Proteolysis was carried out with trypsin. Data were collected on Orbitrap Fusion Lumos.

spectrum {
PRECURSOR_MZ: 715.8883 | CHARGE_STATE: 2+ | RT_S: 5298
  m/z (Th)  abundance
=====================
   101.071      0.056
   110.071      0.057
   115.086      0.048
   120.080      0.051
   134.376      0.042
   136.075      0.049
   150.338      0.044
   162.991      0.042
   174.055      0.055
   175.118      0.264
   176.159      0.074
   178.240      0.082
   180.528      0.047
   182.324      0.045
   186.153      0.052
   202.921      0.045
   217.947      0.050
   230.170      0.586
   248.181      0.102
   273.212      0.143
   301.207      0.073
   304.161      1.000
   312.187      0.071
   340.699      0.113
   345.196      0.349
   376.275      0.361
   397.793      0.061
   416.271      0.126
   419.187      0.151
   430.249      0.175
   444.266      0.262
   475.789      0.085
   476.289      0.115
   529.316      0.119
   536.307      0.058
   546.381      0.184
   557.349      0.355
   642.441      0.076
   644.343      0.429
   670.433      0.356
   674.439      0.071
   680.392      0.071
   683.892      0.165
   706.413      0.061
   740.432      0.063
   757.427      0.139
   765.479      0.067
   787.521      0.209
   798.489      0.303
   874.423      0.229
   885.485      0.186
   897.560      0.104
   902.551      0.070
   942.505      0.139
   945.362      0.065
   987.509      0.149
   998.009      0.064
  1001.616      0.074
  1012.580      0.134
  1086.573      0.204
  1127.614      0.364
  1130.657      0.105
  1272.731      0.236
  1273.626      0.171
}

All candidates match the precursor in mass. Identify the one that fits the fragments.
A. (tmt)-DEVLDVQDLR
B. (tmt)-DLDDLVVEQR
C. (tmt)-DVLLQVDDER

The peptide is (tmt)-DVLLQVDDER (C).

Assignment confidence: 99%
Peak annotations: 101.071 = Imm-Q, 175.118 = y1, 230.170 = intact tag, 304.161 = y2, 345.196 = b1, 416.271 = a2, 419.187 = y3, 444.266 = b2, 557.349 = b3, 642.441 = a4, 670.433 = b4, 798.489 = b5, 874.423 = y7, 897.560 = b6, 987.509 = y8, 1012.580 = b7, 1086.573 = y9, 1127.614 = b8
Further peaks fit a co-eluting peptide: (tmt)-AEVDLQGIK(tmt) (2+), giving 376.275 = y1, 430.249 = b2, 529.316 = b3, 546.381 = y3, 644.343 = b4, 674.439 = y4, 757.427 = b5, 787.521 = y5, 885.485 = b6, 902.551 = y6, 942.505 = b7, 1001.616 = y7, 1130.657 = y8